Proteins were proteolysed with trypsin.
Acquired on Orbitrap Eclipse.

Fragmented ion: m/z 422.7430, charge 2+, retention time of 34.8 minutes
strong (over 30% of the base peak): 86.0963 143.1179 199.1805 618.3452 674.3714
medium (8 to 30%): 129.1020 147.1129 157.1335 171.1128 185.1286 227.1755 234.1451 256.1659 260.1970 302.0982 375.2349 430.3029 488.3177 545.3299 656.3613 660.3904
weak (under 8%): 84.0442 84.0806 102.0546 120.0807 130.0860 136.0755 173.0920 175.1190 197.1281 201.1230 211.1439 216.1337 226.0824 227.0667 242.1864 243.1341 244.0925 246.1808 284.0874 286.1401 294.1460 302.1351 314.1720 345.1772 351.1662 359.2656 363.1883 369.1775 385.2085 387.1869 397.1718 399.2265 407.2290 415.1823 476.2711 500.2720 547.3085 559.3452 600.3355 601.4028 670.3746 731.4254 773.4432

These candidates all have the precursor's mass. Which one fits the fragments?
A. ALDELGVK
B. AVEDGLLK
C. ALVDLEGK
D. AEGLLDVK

The answer is AVEDGLLK, option B. How many b and y ions match? 5 for A, 8 for B, 4 for C and 3 for D.

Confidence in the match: confident
Fragment annotation:
- y1, 147.1129
- y2, 260.1970
- y4, 430.3029
- y5, 545.3299
- y6, 674.3714
- y7, 773.4432
- b2, 171.1128
- b4, 415.1823
- y1-H2O, 129.1020
- y1-NH3, 130.0860
- y2-H2O, 242.1864
- y6-H2O, 656.3613
- b4-H2O, 397.1718
- a2, 143.1179
- a4, 387.1869
- internal EDG-H2O, 284.0874
- internal DGL, 286.1401
- internal EDG, 302.0982
- internal DGLL, 399.2265
- immonium E-H2O, 84.0442
- immonium K-NH3, 84.0806
- immonium L/I, 86.0963
- immonium E, 102.0546
Likely also present: LIAALESK (2+), giving b2 227.1755, y2 234.1451, y3 363.1883, y4 476.2711, y5 547.3085, y6 618.3452, y7 731.4254